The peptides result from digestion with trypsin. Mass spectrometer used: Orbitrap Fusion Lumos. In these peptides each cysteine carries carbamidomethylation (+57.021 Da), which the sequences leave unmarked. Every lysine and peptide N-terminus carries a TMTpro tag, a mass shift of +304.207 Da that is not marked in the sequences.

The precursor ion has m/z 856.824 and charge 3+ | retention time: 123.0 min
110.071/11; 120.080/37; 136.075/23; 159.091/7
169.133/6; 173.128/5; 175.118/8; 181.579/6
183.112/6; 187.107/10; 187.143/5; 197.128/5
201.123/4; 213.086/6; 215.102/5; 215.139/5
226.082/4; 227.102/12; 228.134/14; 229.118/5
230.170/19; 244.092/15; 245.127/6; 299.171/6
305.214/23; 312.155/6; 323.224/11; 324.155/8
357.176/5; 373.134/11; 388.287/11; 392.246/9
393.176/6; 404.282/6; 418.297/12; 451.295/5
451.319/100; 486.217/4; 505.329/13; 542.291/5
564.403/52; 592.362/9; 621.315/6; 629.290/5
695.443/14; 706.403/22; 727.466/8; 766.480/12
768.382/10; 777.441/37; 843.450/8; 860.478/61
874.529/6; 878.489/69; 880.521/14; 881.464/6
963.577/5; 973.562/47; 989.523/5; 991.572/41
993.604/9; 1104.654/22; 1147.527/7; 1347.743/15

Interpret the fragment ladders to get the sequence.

A neutral mass of 2567.450 Da follows from the precursor at m/z 856.824 with charge 3+.

y ions read from the C-terminal end; the starting point is water plus a proton (19.018):
y1 451.319: +432.301 = K(+304.21)
y2 564.403: +113.084 = L/I
y3 695.443: +131.040 = M
y4 766.480: +71.037 = A
y5 880.521: +114.041 = N
y6 993.604: +113.083 = L/I
End of the y ladder to MH+: 1574.85 = residues left unassigned

b ions, from the N-terminus, starting at a proton (1.007):
b1 392.246: +391.239 = S with the terminal +304.21
b2 505.329: +113.083 = L/I
b3 592.362: +87.033 = S
b4 706.403: +114.041 = N
b5 777.441: +71.038 = A
b6 878.489: +101.048 = T
b7 991.572: +113.083 = L/I
b8 1104.654: +113.082 = L/I
b10 1347.743: +243.089 = possibly D + Q, or E + N, or G + W

Between the cleavages of b 1347.743 and y 993.604, by the precursor mass: 228.12 = possibly D + L/I, or E + V

These steps get as far as SLSNATLL(243.089 Da)(228.12 Da)LNAMLK, leaving the gaps open. L is written for L/I.

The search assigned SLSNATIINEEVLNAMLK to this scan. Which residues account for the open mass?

- NE: calculated 243.086, observed 243.089
- EV: calculated 228.111, observed 228.12
Calculated mass 2567.449 Da; observed 2567.450 Da.

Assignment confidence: confident
What each peak is:
- 173.128: int. LS-CO
- 183.112: int. LS-H2O
- 187.143: int. TI-CO
- 197.128: int. TI-H2O
- 201.123: int. LS
- 215.139: int. TI
- 226.082: int. NE-H2O
- 228.134: int. IN
- 229.118: int. EV
- 244.092: int. NE
- 299.171: int. LNA
- 305.214: tag ion
- 357.176: int. INE
- 373.134: int. NEE
- 392.246: b1+
- 451.319: y1+
- 486.217: int. INEE
- 505.329: b2+
- 564.403: y2+
- 592.362: b3+
- 695.443: y3+
- 706.403: b4+
- 766.480: y4+
- 777.441: b5+
- 860.478: b6-H2O+
- 878.489: b6+
- 880.521: y5+
- 963.577: a7+
- 973.562: b7-H2O+
- 991.572: b7+
- 993.604: y6+
- 1104.654: b8+
- 1347.743: b10+